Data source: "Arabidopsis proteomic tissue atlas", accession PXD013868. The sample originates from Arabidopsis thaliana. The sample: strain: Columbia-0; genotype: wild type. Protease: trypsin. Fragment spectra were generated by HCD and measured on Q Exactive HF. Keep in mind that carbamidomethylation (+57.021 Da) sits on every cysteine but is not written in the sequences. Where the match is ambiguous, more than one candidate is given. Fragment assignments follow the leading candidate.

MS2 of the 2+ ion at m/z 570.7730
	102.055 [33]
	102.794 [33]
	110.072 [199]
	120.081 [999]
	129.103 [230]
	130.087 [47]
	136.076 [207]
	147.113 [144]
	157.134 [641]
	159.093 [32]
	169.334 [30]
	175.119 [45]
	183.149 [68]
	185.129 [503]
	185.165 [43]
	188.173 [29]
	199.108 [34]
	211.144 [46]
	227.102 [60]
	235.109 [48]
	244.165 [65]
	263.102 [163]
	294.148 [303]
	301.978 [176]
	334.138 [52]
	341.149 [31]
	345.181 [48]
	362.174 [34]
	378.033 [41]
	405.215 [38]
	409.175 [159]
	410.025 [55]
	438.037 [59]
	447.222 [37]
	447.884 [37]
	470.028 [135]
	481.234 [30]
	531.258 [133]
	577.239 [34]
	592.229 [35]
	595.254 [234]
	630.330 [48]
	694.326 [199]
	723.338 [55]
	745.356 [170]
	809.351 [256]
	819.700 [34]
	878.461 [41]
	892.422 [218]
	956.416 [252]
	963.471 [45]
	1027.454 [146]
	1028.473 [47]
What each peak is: 147.113 = y1; 294.148 = y2; 409.175 = y3; 595.254 = y4; 694.326 = y5; 809.351 = y6; 956.416 = y7; 1027.454 = y8; 185.129 = b2; 447.222 = b4; 129.103 = y1-H2O; 130.087 = y1-NH3; 531.258 = y4-CH4SO; 577.239 = y4-H2O; 745.356 = y6-CH4SO; 892.422 = y7-CH4SO; 157.134 = a2; 235.109 = int FD-CO; 263.102 = int FD; 334.138 = int AFD; 362.174 = int FDV; 120.081 = immonium F; 159.093 = immonium W
Proposed peptide: LAFDVWDM[Oxidation]K (firm)
Theoretical neutral mass: 1139.5321 Da | Error: -0.6 ppm | Bonds covered: 8 of 8 | Observed mass: 1139.531 Da | Order not fixed by the main ion series: none